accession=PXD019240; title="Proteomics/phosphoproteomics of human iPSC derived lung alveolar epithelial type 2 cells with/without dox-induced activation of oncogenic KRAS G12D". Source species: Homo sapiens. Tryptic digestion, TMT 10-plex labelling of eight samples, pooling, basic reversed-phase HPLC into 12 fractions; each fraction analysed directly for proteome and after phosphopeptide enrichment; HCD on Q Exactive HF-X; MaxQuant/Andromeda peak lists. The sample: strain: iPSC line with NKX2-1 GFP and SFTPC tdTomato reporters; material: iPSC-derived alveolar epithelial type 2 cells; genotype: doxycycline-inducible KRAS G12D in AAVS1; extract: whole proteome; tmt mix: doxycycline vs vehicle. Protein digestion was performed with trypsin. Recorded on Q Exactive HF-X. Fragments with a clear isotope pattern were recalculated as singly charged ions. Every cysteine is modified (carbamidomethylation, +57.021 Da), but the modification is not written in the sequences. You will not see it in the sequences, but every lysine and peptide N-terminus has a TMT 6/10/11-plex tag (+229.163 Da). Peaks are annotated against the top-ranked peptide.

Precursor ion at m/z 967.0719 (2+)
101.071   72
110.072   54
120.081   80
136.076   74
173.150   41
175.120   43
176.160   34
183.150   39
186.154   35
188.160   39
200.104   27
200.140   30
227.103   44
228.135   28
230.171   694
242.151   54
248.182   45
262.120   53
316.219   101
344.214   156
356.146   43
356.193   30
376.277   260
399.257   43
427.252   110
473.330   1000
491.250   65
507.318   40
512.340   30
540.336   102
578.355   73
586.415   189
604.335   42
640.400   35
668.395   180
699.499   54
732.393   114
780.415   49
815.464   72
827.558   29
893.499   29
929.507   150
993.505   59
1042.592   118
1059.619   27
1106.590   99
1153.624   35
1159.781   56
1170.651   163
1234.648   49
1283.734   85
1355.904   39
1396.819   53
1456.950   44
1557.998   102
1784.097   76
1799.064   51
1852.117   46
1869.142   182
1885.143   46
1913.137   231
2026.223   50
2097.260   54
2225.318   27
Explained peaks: 376.277 [y1], 473.330 [y2], 586.415 [y3], 699.499 [y4], 827.558 [y5], 344.214 [b1], 491.250 [b2], 604.335 [b3], 732.393 [b4], 993.505 [b6], 1106.590 [b7], 1234.648 [b8], 427.252 [b2-CH4SO], 540.336 [b3-CH4SO], 668.395 [b4-CH4SO], 815.464 [b5-CH4SO], 929.507 [b6-CH4SO], 1042.592 [b7-CH4SO], 1170.651 [b8-CH4SO], 1283.734 [b9-CH4SO], 1396.819 [b10-CH4SO], 316.219 [a1], 356.193 [int. NLQ], 101.071 [immonium Q], 120.081 [immonium F], 230.171 [tag ion]
Top hit: NM[+15.9949]LQFNLQILPK (prob. 99%)
Modifications: oxidation on M2 | Elemental formula: C83[13C]8H151N19[15N]2O22S | Explained intensity: 67% | Bonds covered: 10 of 11 | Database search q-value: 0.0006 | Protein: Eukaryotic translation initiation factor 3 subunit D (EIF3D, O15371) | Protein positions: 113-124 | Taxon: Homo sapiens | Order not shown by the fragments: F5-N6